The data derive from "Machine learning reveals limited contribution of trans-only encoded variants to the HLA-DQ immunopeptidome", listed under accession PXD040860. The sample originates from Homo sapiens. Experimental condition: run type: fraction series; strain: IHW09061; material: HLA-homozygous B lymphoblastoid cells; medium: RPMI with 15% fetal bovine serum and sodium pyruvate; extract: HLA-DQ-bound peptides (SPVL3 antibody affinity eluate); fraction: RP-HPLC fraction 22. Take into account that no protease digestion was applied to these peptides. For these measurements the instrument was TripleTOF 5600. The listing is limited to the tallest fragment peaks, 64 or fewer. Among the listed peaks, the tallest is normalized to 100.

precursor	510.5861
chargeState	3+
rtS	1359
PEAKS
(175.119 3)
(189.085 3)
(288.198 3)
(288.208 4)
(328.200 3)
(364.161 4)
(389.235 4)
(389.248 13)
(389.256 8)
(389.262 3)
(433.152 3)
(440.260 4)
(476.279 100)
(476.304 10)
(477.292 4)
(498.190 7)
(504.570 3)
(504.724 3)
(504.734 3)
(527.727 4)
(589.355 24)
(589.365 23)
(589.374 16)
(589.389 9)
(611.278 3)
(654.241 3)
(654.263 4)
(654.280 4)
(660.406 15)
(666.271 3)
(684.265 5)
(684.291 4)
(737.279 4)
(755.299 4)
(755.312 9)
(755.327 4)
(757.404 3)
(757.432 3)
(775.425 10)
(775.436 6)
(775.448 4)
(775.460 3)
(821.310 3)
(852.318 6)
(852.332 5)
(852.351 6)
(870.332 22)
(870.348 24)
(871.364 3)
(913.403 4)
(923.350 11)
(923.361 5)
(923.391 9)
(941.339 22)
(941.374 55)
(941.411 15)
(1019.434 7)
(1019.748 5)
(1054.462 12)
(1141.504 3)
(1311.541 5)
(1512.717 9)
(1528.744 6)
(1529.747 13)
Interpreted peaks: 175.119 y(1); 189.085 a(2); 288.208 y(2); 389.248 y(3); 476.279 y(4); 498.190 b(5); 504.570 prec-H2O 3+; 527.727 b(10) 2+; 589.365 y(5); 660.406 y(6); 666.271 b(6)-H2O; 684.265 b(6); 737.279 b(7)-H2O; 755.312 b(7); 757.432 y(7)-H2O; 775.436 y(7); 852.332 b(8)-H2O; 870.332 b(8); 923.361 b(9)-H2O; 941.374 b(9); 1054.462 b(10); 1141.504 b(11); 1529.747 prec
Top hit: DTGHSWADALSTIR [confident]
Formula: C65H100N20O23; Calculated mass: 1528.7270 Da; Intensity explained: 53%; Bonds covered: 9 of 13; Protein: Acyl-protein thioesterase 2 (LYPLA2, O95372); Protein positions: 35-48; Protein's organism: Homo sapiens